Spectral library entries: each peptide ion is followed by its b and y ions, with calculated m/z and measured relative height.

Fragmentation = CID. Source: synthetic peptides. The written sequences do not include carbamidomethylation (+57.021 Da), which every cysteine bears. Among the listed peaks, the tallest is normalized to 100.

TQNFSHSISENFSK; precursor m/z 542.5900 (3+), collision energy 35
-----
191.110 : 1 y3++
230.114 : 10 b2
234.145 : 1 y2
248.132 : 1 y4++
344.156 : 4 b3
356.169 : 1 y6++
358.162 : 2 b6++
381.213 : 1 y3
401.678 : 2 b7++
456.227 : 1 y8++
458.220 : 3 b8++
491.225 : 1 b4
495.256 : 2 y4
501.736 : 1 b9++
566.257 : 1 b10++
568.273 : 6 y10++
578.257 : 1 b5
623.278 : 1 b11++
624.299 : 2 y5
641.807 : 10 y11++
698.828 : 100 y12++
711.331 : 15 y6
715.316 : 1 b6
740.329 : 1 b13++
762.857 : 4 y13++
802.348 : 1 b7
824.415 : 3 y7
911.447 : 3 y8
915.432 : 1 b8
1002.464 : 1 b9
1048.506 : 1 y9
1131.506 : 1 b10
1135.538 : 1 y10
1245.549 : 1 b11
-----

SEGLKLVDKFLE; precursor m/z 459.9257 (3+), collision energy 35
-----
148.060 : 1 y1
217.082 : 7 b2
258.145 : 1 b5++
261.145 : 1 y2
274.103 : 1 b3
314.687 : 1 b6++
326.171 : 1 y5++
364.221 : 1 b7++
375.705 : 1 y6++
387.187 : 1 b4
408.213 : 1 y3
421.735 : 1 b8++
432.247 : 1 y7++
485.782 : 1 b9++
496.295 : 1 y8++
515.282 : 1 b5
536.308 : 1 y4
552.837 : 1 y9++
559.316 : 1 b10++
581.348 : 100 y10++
615.858 : 3 b11++
628.366 : 1 b6
645.869 : 3 y11++
651.335 : 5 y5
727.435 : 1 b7
750.403 : 1 y6
842.462 : 1 b8
863.487 : 1 y7
970.557 : 1 b9
991.582 : 1 y8
1104.666 : 1 y9
-----

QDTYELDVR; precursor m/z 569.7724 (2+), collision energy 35
-----
175.119 : 27 y1
244.093 : 3 b2
274.187 : 23 y2
316.174 : 7 y5++
345.140 : 4 b3
389.214 : 64 y3
448.230 : 11 y7++
502.298 : 82 y4
508.204 : 10 b4
631.341 : 100 y5
794.404 : 17 y6
895.452 : 15 y7
964.426 : 14 b8
1010.479 : 1 y8
-----

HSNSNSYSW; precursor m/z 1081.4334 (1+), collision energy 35
-----
339.141 : 3 b3
426.173 : 7 b4
455.193 : 4 y3
540.216 : 19 b5
542.225 : 2 y4
627.248 : 30 b6
656.267 : 3 y5
743.299 : 5 y6
790.311 : 92 b7
857.342 : 14 y7
877.344 : 100 b8
944.374 : 12 y8
-----

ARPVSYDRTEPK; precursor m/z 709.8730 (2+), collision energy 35
-----
228.146 : 11 b2
244.166 : 5 y2
373.196 : 2 y6++
373.208 : 2 y3
424.267 : 3 b4
473.249 : 3 b8++
474.256 : 1 y4
498.243 : 1 y8++
511.299 : 3 b5
523.773 : 3 b9++
588.294 : 100 b10++
596.304 : 7 y10++
630.357 : 41 y5
636.820 : 14 b11++
674.354 : 10 y11++
674.362 : 10 b6
745.384 : 1 y6
789.389 : 42 b7
908.447 : 2 y7
945.490 : 2 b8
995.479 : 3 y8
1046.538 : 1 b9
1094.548 : 1 y9
1175.580 : 2 b10
1191.600 : 56 y10
1272.633 : 1 b11
-----

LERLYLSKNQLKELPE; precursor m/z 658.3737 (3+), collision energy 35
-----
200.121 : 1 b3++
243.134 : 1 b2
245.113 : 32 y2
308.171 : 1 y5++
338.195 : 1 b5++
358.197 : 3 y3
394.737 : 1 b6++
399.235 : 3 b3
438.253 : 1 b7++
485.764 : 2 y8++
487.240 : 1 y4
502.300 : 3 b8++
512.319 : 3 b4
549.811 : 6 y9++
559.322 : 7 b9++
593.327 : 5 y10++
615.335 : 9 y5
623.351 : 5 b10++
649.869 : 5 y11++
675.382 : 6 b5
679.893 : 5 b11++
728.419 : 8 y6
731.401 : 1 y12++
743.941 : 18 b12++
787.943 : 1 y13++
788.466 : 15 b6
808.462 : 13 b13++
856.477 : 30 y7
865.004 : 100 b14++
875.499 : 10 b7
913.530 : 5 b15++
930.515 : 1 y15++
970.520 : 7 y8
1003.594 : 9 b8
1098.615 : 1 y9
1117.636 : 1 b9
1185.647 : 1 y10
1245.695 : 1 b10
1298.731 : 1 y11
1358.779 : 1 b11
1486.874 : 1 b12
-----

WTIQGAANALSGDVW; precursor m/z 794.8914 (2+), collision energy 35
-----
288.134 : 2 b2
304.166 : 9 y2
401.218 : 5 b3
419.193 : 3 y3
476.214 : 11 y4
529.277 : 20 b4
563.246 : 66 y5
586.298 : 4 b5
657.336 : 52 b6
676.330 : 38 y6
728.373 : 45 b7
747.367 : 21 y7
842.416 : 19 b8
861.410 : 46 y8
913.453 : 31 b9
932.447 : 47 y9
1003.484 : 4 y10
1026.537 : 100 b10
1060.506 : 27 y11
1113.569 : 21 b11
1170.590 : 7 b12
1188.564 : 20 y12
1285.617 : 37 b13
1301.648 : 1 y13
1384.686 : 63 b14
1402.696 : 1 y14
-----

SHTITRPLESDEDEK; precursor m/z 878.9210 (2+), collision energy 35
-----
276.155 : 14 y2
326.146 : 7 b3
391.182 : 8 y3
397.219 : 1 b7++
426.167 : 1 y7++
439.230 : 3 b4
518.283 : 1 b9++
520.225 : 25 y4
531.235 : 1 y9++
540.278 : 4 b5
561.799 : 1 b10++
609.286 : 2 y10++
619.312 : 5 b11++
635.252 : 8 y5
659.810 : 1 y11++
683.833 : 1 b12++
696.379 : 32 b6
716.352 : 3 y12++
722.284 : 30 y6
741.347 : 23 b13++
766.876 : 35 y13++
793.432 : 1 b7
805.868 : 56 b14++
835.405 : 12 y14++
851.326 : 12 y7
906.516 : 16 b8
1035.558 : 47 b9
1061.463 : 31 y9
1122.590 : 5 b10
1217.564 : 7 y10
1237.617 : 62 b11
1318.612 : 19 y11
1366.660 : 19 b12
1431.696 : 16 y12
1481.687 : 100 b13
1532.744 : 18 y13
1610.729 : 14 b14
-----

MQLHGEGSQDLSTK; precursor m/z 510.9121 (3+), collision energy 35
-----
147.113 : 1 y1
168.100 : 1 y3++
224.642 : 1 y4++
248.160 : 2 y2
255.628 : 1 b4++
260.106 : 12 b2
282.155 : 1 y5++
284.139 : 1 b5++
335.193 : 11 y3
346.185 : 4 y6++
348.660 : 7 b6++
373.190 : 2 b3
377.171 : 2 b7++
389.701 : 4 y7++
418.211 : 3 y8++
420.687 : 8 b8++
448.277 : 21 y4
484.716 : 9 b9++
510.249 : 1 b4
511.243 : 1 y10++
542.230 : 19 b10++
563.304 : 37 y5
567.271 : 1 b5
579.773 : 12 y11++
598.772 : 3 b11++
636.315 : 100 y12++
642.288 : 2 b12++
691.362 : 75 y6
692.812 : 25 b13++
696.313 : 7 b6
753.335 : 6 b7
778.394 : 4 y7
835.416 : 11 y8
840.367 : 3 b8
964.458 : 1 y9
968.425 : 1 b9
1021.480 : 6 y10
1083.452 : 1 b10
1158.539 : 1 y11
1196.536 : 1 b11
1271.623 : 1 y12
-----

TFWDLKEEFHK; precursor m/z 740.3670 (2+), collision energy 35
-----
249.123 : 9 b2
284.172 : 3 y2
345.166 : 1 y5++
396.208 : 4 b6++
409.214 : 1 y6++
431.240 : 14 y3
435.203 : 5 b3
465.756 : 5 y7++
523.269 : 4 y8++
525.251 : 1 b8++
550.230 : 13 b4
560.283 : 13 y4
598.785 : 4 b9++
616.309 : 100 y9++
663.314 : 15 b5
667.314 : 35 b10++
689.325 : 31 y5
791.409 : 3 b6
817.420 : 24 y6
920.451 : 11 b7
930.504 : 28 y7
1045.531 : 28 y8
1049.494 : 18 b8
1196.562 : 18 b9
1231.611 : 22 y9
1333.621 : 14 b10
-----